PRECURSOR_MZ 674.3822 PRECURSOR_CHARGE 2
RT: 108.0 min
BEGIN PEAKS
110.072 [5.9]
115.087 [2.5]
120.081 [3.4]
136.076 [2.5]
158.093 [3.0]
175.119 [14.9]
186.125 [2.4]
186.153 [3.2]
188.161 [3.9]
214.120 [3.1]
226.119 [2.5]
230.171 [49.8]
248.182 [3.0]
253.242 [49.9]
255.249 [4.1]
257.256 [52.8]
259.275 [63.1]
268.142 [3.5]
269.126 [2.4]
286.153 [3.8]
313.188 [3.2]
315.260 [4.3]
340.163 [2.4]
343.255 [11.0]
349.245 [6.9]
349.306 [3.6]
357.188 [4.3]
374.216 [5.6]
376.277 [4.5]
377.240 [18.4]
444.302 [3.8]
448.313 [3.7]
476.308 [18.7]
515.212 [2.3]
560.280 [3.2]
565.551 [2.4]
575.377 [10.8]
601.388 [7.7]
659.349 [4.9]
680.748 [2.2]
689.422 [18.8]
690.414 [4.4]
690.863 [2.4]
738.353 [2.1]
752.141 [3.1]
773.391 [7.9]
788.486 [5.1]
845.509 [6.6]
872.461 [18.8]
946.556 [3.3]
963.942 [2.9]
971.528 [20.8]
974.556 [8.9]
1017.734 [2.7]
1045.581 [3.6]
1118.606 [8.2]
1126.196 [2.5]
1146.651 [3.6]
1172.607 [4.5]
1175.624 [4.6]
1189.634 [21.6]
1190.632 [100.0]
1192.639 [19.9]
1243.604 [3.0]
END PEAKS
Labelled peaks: 120.081 -> F immonium, 158.093 -> y1-NH3, 175.119 -> y1, 230.171 -> tag ion, 286.153 -> y2-NH3, 313.188 -> internal VVN, 349.245 -> a1, 357.188 -> y3-NH3, 374.216 -> y3, 377.240 -> b1, 448.313 -> a2, 476.308 -> b2, 560.280 -> y5, 575.377 -> b3, 659.349 -> y6, 689.422 -> b4, 773.391 -> y7, 788.486 -> b5, 845.509 -> b6, 872.461 -> y8, 946.556 -> a7, 971.528 -> y9, 974.556 -> b7
Leading candidate: (+229.16)-FVVNVGEAQR, 99%
Explained intensity: 36%
Cleavages seen: 8 of 9
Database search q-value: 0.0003
Stretches of unproven order: A8-Q9

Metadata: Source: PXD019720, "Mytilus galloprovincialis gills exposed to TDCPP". The sample derives from Mytilus galloprovincialis. Conditions of this sample: run type: fraction series; material: gills; mixed conditions: control, solvent control (acetone) and TDCPP 10 µg/L at 7 and 28 days; extract: high pH reversed-phase peptide fraction; fraction: fraction 6. The protease used was trypsin. The measurements were made on LTQ Orbitrap Elite.